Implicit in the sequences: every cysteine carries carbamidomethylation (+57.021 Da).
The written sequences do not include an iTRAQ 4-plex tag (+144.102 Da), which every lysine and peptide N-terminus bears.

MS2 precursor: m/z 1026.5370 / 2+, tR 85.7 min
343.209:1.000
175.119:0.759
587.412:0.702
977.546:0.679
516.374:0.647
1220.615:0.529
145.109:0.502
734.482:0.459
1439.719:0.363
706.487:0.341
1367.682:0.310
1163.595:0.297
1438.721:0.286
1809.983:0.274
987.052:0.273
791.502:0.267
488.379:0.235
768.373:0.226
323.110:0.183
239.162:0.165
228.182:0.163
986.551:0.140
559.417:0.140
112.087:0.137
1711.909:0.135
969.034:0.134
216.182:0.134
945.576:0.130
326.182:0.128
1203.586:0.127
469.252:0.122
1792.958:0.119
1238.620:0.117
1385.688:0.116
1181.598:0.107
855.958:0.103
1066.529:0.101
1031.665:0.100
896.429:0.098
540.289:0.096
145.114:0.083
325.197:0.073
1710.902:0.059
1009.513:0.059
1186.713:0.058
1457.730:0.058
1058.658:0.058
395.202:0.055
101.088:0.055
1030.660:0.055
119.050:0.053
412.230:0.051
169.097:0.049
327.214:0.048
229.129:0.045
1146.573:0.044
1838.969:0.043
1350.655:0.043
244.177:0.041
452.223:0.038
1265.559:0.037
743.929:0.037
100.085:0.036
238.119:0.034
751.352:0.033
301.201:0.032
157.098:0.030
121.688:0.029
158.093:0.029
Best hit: VKAFGPGLQGGNAGS(ph)PAR
Estimated probability: 0.99
PTMs: phosphorylation on S15
Calculated monoisotopic mass: 2051.0557 Da
Precursor error: +1.8 ppm
Matched intensity: 76%
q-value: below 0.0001
Protein: Filamin-A (Flna, Q8BTM8)
Protein's organism: Mus musculus
Order taken from the database: P6-G7, G10-S15, P16-A17
Identified fragments: 343.209 [y3], 175.119 [y1], 587.412 [b3], 977.546 [precursor-H3PO4^2+], 516.374 [b2], 1220.615 [y14-H3PO4], 145.109 [intact tag], 734.482 [b4], 1439.719 [y16-H3PO4 M+1], 706.487 [a4], 1367.682 [y15-H3PO4], 1163.595 [y13-H3PO4], 1438.721 [y16-H3PO4], 791.502 [b5], 488.379 [a2], 768.373 [y9-H3PO4], 559.417 [a3], 112.087 [R-NH3 immonium], 216.182 [a1], 945.576 [b7], 326.182 [y3-NH3], 469.252 [y5-H3PO4], 855.958 [y17-H3PO4^2+], 1066.529 [y12-H3PO4], 896.429 [y10-H3PO4], 540.289 [y6-H3PO4], 325.197 [y3-H2O], 1710.902 [y17-H3PO4], 1009.513 [y11-H3PO4], 1186.713 [b9], 1058.658 [b8], 1030.660 [a8], 412.230 [y4-H3PO4], 169.097 [internal PA], 229.129 [y2-NH3], 244.177 [b1], 158.093 [y1-NH3]

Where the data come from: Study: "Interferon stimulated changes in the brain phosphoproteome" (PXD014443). Biological source: Mus musculus. Conditions of this sample: material: primary astrocytes; extract: singly phosphorylated peptides; fraction: 2. The digestion used trypsin. The instrument was Q Exactive.